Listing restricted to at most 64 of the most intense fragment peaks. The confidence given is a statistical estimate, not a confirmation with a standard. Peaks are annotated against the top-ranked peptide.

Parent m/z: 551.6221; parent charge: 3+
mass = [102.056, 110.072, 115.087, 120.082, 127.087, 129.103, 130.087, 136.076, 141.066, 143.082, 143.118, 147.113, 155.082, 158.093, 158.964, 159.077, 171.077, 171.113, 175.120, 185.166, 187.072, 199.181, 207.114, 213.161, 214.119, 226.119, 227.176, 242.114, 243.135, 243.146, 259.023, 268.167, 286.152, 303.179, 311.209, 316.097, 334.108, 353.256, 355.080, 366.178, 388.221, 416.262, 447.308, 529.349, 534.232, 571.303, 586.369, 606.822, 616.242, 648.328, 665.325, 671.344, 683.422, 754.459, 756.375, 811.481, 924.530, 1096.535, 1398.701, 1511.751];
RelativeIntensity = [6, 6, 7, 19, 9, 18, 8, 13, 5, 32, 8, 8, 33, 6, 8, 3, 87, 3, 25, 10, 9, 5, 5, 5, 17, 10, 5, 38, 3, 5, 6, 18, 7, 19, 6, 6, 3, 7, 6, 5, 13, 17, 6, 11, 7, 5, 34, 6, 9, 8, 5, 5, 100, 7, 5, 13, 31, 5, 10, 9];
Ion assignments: 175.120: y(1) | 303.179: y(3) | 416.262: y(4) | 529.349: y(5) | 586.369: y(6) | 683.422: y(7) | 754.459: y(8) | 811.481: y(9) | 924.530: y(10) | 187.072: b(2) | 334.108: b(3) | 616.242: b(7) | 158.093: y(1)-NH3 | 286.152: y(3)-NH3 | 316.097: b(3)-H2O | 665.325: b(8)-CH4SO | 159.077: a(2) | 226.119: GPA internal | 242.114: P[+15.9949]GA internal | 268.167: PGL internal | 102.056: imm E
Best candidate: GEM[+15.9949]GPAGIP[+15.9949]GAPGLIGAR
How sure: 80%
Not ruled out: GEMGP[+15.9949]AGIP[+15.9949]GAPGLIGAR (5%)
The fragments leave the site open.
Protein match: Collagen type III alpha 1 chain (COL3A1, A0A9L0T3T3)
Protein positions: 393-410
Observed mass: 1651.844 Da

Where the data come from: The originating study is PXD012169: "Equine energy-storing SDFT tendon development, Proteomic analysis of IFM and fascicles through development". The sample was obtained from Equus caballus. The sample: material: superficial digital flexor tendon interfascicular matrix. Protein cleavage by trypsin. Acquisition was done on Q Exactive.